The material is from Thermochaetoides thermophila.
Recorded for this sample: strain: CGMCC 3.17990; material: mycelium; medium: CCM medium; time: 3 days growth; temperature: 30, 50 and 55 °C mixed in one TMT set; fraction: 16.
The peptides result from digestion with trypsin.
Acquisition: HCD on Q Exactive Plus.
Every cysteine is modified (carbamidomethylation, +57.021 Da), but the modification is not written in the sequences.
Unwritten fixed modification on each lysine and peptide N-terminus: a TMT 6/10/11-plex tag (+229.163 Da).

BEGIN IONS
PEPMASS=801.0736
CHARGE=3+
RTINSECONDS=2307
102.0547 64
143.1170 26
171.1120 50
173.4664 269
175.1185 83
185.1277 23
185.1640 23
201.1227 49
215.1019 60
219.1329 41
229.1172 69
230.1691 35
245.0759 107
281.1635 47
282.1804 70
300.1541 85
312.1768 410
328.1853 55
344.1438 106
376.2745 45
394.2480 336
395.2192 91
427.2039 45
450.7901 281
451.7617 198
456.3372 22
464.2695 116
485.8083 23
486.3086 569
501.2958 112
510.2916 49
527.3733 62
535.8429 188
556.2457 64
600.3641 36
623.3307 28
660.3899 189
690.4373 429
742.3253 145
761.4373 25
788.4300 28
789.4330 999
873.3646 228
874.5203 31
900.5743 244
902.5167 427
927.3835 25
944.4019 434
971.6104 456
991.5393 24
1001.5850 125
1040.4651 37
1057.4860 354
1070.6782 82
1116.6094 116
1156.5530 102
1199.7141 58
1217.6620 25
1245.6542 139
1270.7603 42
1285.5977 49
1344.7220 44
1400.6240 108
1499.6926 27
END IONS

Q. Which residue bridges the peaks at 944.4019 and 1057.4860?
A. The peaks are 113.0841 apart, matching leucine or isoleucine (L/I) with residue mass 113.0841.

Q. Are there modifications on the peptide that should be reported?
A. Negative.

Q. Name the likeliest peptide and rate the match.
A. YAPVEIVDEVIAMWEDHR
Chance of being right: 99%

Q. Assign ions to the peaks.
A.
| m/z | ion |
|---|---|
| 102.0547 | Imm-E |
| 175.1185 | y1 |
| 185.1277 | internal-IA |
| 201.1227 | internal-VE-28 |
| 215.1019 | internal-VD |
| 229.1172 | internal-VE |
| 230.1691 | whole tag |
| 245.0759 | internal-DE |
| 312.1768 | y2 |
| 328.1853 | internal-IVD |
| 344.1438 | internal-VDE |
| 427.2039 | y3 |
| 464.2695 | b2 |
| 556.2457 | y4 |
| 660.3899 | b4 |
| 742.3253 | y5 |
| 761.4373 | a5 |
| 789.4330 | b5 |
| 873.3646 | y6 |
| 874.5203 | a6 |
| 902.5167 | b6 |
| 927.3835 | y7-17 |
| 944.4019 | y7 |
| 1001.5850 | b7 |
| 1040.4651 | y8-17 |
| 1057.4860 | y8 |
| 1116.6094 | b8 |
| 1156.5530 | y9 |
| 1217.6620 | a9 |
| 1245.6542 | b9 |
| 1285.5977 | y10 |
| 1344.7220 | b10 |
| 1400.6240 | y11 |
| 1499.6926 | y12 |

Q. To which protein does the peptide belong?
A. serine--tRNA ligase (CTHT_0028030, G0S7G2, Chaetomium thermophilum), residues 26 to 43.